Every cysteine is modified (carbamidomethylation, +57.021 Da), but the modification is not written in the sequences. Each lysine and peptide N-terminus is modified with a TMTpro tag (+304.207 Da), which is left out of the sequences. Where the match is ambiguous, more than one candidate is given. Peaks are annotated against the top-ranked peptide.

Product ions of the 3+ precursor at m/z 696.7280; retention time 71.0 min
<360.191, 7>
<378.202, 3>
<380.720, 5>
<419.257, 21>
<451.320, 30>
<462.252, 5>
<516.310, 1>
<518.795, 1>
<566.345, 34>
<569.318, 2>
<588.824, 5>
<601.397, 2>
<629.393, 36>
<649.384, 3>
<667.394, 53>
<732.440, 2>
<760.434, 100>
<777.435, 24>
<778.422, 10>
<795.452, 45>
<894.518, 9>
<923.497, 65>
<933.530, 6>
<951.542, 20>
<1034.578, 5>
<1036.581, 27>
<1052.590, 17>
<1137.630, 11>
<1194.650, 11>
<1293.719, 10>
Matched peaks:
m/z 451.320: y1
m/z 566.345: y2
m/z 667.394: y3
m/z 795.452: y4
m/z 894.518: y5
m/z 951.542: y6
m/z 1052.590: y7
m/z 419.257: b1
m/z 516.310: b2
m/z 629.393: b3
m/z 760.434: b4
m/z 923.497: b5
m/z 1036.581: b6
m/z 1137.630: b7
m/z 1194.650: b8
m/z 1293.719: b9
m/z 649.384: y3-H2O
m/z 777.435: y4-H2O
m/z 778.422: y4-NH3
m/z 933.530: y6-H2O
m/z 1034.578: y7-H2O
m/z 601.397: a3
m/z 732.440: a4
m/z 360.191: int. YLT-H2O
m/z 378.202: int. YLT
Candidates, best first:
1. NPLMYLTGVQTDK | 99%
Elemental formula: C81[13C]14H156N18[15N]4O27S
Monoisotopic mass: 2087.1582 Da
Explained intensity: 97%
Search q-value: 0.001
Source protein: Integrin alpha-2 (ITGA2, P17301)

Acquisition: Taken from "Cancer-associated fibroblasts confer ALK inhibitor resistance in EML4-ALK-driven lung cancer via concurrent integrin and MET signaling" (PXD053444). Sample organism: Homo sapiens. Experimental condition: run type: fraction series; extract: whole proteome (no phospho-enrichment); tmt channels: vehicle (DMSO) or ALK inhibitor (AL1), monoculture or coculture with fibroblasts, 4 replicates each; fraction: 05. Peptides were produced with trypsin as the protease. Mass spectrometer used: Q Exactive.